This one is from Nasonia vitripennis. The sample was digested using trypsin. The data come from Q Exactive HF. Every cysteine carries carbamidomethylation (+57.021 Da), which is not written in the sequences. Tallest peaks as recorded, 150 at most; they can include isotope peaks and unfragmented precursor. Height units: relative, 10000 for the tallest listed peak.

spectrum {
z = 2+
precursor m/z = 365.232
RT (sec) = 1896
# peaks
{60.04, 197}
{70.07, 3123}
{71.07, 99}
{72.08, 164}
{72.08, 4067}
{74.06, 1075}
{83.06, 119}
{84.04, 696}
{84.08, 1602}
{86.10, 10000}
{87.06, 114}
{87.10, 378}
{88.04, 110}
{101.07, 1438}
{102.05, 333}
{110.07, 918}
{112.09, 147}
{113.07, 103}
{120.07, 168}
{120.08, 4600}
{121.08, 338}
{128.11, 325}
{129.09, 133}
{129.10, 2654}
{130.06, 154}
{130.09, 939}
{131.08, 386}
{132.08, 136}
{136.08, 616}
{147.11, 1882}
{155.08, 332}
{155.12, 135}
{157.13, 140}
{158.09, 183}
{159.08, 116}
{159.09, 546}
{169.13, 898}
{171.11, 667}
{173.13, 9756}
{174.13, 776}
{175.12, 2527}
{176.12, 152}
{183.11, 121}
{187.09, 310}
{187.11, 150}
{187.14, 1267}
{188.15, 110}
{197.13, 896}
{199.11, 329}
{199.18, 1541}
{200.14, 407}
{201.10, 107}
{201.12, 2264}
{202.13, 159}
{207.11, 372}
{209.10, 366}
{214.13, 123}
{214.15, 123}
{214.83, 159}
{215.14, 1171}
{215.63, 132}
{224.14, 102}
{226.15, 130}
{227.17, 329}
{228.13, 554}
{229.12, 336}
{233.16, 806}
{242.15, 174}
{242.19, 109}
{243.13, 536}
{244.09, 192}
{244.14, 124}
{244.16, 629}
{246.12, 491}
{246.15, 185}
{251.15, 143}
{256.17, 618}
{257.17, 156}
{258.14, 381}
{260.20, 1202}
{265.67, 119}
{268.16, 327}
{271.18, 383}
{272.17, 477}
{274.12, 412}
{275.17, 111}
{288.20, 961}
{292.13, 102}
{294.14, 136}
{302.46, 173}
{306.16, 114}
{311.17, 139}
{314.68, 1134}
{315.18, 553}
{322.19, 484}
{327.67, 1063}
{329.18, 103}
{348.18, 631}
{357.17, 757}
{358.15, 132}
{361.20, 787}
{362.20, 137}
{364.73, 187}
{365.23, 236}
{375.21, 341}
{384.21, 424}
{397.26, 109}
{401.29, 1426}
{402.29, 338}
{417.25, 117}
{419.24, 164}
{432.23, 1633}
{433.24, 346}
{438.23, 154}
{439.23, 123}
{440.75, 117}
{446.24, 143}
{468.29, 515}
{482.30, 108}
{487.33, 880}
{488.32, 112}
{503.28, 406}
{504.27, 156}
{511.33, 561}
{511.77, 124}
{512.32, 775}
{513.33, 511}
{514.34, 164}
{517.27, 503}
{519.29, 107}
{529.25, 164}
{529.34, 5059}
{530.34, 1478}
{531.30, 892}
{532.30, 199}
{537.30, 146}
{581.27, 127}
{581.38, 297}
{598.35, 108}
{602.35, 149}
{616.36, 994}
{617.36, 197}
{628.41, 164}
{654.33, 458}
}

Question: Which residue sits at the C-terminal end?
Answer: R, arginine.

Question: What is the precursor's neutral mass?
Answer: Multiplying (m/z − 1.00728) by 2 gives a neutral mass of 728.449 Da.

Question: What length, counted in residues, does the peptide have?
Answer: Residue count: 7.

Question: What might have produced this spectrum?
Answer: SLGALLR (confidence 90%)

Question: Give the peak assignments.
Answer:
y1	175.12
y2	288.20
y3	401.29
y5	529.34
b2	201.12
b3	258.14
b4	329.18
y1-NH3	158.09
y2-NH3	271.18
b2-H2O	183.11
b4-H2O	311.17
a1	60.04
a2	173.13
internal LGA	242.15
immonium L/I	86.10
immonium R-NH3	112.09
immonium L/I isotope	87.10
a2 isotope	174.13
y1 isotope	176.12
b2 isotope	202.13
y3 isotope	402.29
y5 isotope	530.34

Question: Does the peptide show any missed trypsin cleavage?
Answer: None present.

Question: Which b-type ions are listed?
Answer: b2, b3 and b4.

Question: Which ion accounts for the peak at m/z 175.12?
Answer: m/z: 175.12 | Ion: y1 | Description: the last residue (R), charge 1+

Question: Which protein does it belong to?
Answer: dual-specificity kinase (A0A7M7HDM7), residues 312 to 318.